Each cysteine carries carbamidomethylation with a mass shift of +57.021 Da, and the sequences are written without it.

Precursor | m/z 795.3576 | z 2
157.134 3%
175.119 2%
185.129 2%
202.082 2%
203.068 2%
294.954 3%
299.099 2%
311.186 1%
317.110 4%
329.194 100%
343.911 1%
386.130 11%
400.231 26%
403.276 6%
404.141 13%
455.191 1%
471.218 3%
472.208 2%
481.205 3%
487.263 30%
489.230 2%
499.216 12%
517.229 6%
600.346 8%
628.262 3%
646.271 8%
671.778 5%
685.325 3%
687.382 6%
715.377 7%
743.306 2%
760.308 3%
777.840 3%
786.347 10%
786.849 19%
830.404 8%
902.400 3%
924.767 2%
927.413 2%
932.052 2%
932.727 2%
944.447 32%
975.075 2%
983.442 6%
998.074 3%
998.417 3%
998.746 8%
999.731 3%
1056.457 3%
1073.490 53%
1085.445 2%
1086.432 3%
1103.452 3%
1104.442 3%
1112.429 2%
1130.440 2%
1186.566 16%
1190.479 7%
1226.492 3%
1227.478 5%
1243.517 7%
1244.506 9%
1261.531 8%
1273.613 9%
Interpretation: DSNSLENDDLSAPGR (99%)
Modifications: none
Precursor mass error: +2.6 ppm
Bond coverage: 12 of 14
Source protein: Leucine-rich repeat flightless-interacting protein 1 (LRRFIP1, Q32MZ4)
Organism: Homo sapiens
Observed mass: 1588.701 Da
Stretches of unproven order: D1-S2, P13-G14
Matched peaks: 175.12 (y1), 329.19 (y3), 400.23 (y4), 487.26 (y5), 600.35 (y6), 715.38 (y7), 830.40 (y8), 944.45 (y9), 1073.49 (y10), 1186.57 (y11), 1273.61 (y12), 203.07 (b2), 317.11 (b3), 404.14 (b4), 517.23 (b5), 646.27 (b6), 760.31 (b7), 1103.45 (b10), 1190.48 (b11), 1261.53 (b12), 311.19 (y3-H2O), 927.41 (y9-NH3), 1056.46 (y10-NH3), 685.33 (y13-H2O^2), 299.10 (b3-H2O), 386.13 (b4-H2O), 499.22 (b5-H2O), 628.26 (b6-H2O), 1085.45 (b10-H2O), 1086.43 (b10-NH3), 1243.52 (b12-H2O), 1244.51 (b12-NH3), 489.23 (a5), 786.35 (p-H2O^2), 786.85 (p-NH3^2), 202.08 (int(SN)), 472.21 (int(LEND))

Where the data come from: Organism of origin: Homo sapiens. Fragmentation by HCD.